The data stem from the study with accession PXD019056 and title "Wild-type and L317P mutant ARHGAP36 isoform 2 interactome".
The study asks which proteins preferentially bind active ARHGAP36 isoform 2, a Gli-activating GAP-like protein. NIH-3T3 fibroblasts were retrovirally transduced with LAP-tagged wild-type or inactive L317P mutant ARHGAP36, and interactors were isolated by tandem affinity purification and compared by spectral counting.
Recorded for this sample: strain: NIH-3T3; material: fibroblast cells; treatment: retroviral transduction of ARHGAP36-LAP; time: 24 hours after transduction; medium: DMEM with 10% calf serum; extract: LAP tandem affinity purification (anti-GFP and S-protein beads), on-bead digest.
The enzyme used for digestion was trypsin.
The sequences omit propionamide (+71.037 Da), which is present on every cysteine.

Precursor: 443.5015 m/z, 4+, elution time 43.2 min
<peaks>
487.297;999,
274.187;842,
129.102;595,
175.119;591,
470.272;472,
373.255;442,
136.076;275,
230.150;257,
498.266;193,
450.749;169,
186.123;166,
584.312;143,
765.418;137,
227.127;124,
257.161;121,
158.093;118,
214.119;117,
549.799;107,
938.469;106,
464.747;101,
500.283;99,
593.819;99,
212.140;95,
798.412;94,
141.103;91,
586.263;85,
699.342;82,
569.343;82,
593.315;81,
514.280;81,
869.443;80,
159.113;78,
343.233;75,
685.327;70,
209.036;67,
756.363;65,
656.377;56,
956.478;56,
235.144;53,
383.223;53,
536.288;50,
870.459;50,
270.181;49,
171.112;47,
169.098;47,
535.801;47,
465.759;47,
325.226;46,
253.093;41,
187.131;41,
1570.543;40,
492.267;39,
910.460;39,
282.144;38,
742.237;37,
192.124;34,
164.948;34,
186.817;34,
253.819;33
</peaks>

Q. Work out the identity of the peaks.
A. y1 +R 175.12; y2 +V 274.19; y3 +V 373.26; y3^2 187.13; y4 +N 487.30; b2 +TK 230.15; b3 +L 343.23; b7 765.42; b8^2 +Y 464.75; b9^2 +V 514.28; b10^2 +A 549.80; b11^2 +S 593.32; y1-NH3 158.09; y2-NH3 257.16; y4-NH3 470.27; y5-NH3 569.34; y6-NH3 656.38; b2-H2O 212.14; b3-H2O 325.23; b11-H2O^2 584.31; internal-LG 171.11; internal-VN-CO 186.12; internal-VN 214.12; internal-DH 253.09; immonium Y 136.08; b11^2 13C 593.82

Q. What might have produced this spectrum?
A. TKLGIDHYVASVNVVR (prob. 0.98)